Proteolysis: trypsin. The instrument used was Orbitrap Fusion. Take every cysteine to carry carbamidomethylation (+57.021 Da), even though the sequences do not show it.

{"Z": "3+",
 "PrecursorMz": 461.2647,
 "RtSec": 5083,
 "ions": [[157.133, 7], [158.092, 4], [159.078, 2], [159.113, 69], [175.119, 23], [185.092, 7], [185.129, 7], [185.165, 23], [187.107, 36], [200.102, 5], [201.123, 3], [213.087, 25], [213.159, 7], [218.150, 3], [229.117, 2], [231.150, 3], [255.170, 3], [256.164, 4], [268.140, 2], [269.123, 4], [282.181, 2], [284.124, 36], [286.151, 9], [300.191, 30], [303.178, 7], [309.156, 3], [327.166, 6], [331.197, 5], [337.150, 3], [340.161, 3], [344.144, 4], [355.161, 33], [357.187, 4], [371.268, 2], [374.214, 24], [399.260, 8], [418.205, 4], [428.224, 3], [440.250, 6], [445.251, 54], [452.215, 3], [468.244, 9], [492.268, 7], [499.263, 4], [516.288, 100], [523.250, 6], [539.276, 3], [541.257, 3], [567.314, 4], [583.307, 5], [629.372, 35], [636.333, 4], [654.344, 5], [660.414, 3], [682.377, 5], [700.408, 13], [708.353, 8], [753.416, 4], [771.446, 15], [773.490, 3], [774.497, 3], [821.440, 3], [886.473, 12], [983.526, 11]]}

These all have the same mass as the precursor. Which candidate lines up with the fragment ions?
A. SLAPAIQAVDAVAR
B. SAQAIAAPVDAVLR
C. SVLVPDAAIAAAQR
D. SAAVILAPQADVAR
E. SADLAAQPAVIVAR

Select C (SVLVPDAAIAAAQR).

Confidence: almost certain, 99%
Fragment assignments: 157.133 (int(AI-CO)), 158.092 (y(1)-NH3), 159.113 (a(2)), 175.119 (y(1)), 185.092 (int(PD-CO)), 185.129 (int(AI)), 185.165 (int(VL-CO)), 187.107 (b(2)), 200.102 (int(AQ)), 213.087 (int(PD)), 213.159 (int(VL)), 256.164 (int(AAI)), 282.181 (b(3)-H2O), 284.124 (int(PDA)), 286.151 (y(2)-NH3), 300.191 (b(3)), 303.178 (y(2)), 355.161 (int(PDAA)), 357.187 (y(3)-NH3), 374.214 (y(3)), 399.260 (b(4)), 428.224 (y(4)-NH3), 445.251 (y(4)), 468.244 (int(PDAAI)), 492.268 (y(10)++), 499.263 (y(5)-NH3), 516.288 (y(5)), 629.372 (y(6)), 682.377 (b(7)), 700.408 (y(7)), 753.416 (b(8)), 771.446 (y(8)), 886.473 (y(9)), 983.526 (y(10))